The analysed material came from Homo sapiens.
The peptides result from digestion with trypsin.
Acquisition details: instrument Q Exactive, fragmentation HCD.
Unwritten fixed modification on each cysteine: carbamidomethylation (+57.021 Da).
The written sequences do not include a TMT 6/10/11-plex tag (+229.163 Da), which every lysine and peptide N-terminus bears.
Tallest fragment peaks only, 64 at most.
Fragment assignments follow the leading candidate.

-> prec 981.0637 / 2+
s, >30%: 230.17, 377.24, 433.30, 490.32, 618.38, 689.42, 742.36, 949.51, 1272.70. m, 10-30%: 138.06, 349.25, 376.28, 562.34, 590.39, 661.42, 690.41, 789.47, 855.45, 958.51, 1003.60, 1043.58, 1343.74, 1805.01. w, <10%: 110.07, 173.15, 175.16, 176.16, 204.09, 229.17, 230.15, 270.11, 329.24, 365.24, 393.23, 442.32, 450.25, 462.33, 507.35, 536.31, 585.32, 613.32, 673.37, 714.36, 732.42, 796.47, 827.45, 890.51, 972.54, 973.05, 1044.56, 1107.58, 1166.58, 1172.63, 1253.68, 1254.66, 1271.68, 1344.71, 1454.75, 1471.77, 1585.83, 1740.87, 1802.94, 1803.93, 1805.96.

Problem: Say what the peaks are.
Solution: 376.28 [y1]; 433.30 [y2]; 562.34 [y3]; 690.41 [y4]; 789.47 [y5]; 890.51 [y6]; 1003.60 [y7]; 1272.70 [y10]; 1343.74 [y11]; 377.24 [b1]; 490.32 [b2]; 618.38 [b3]; 689.42 [b4]; 958.51 [b7]; 1585.83 [b13]; 673.37 [y4-NH3]; 1454.75 [y12-NH3]; 349.25 [a1]; 462.33 [a2]; 590.39 [a3]; 661.42 [a4]; 972.54 [precursor-NH3++]; 270.11 [int PGD]; 230.17 [intact tag]

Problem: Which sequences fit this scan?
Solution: FLQAPGDLTVQEGK
Confidence: high

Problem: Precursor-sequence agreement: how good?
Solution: Computed m/z 981.0590, giving +4.8 ppm error.

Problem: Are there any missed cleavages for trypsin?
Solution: No missed cleavages.

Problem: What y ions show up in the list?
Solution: y1, y2, y3, y4, y5, y6, y7, y10 and y11.

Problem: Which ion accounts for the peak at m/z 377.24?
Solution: m/z 377.24 corresponds to b1, i.e. the first residue (F), charge 1+.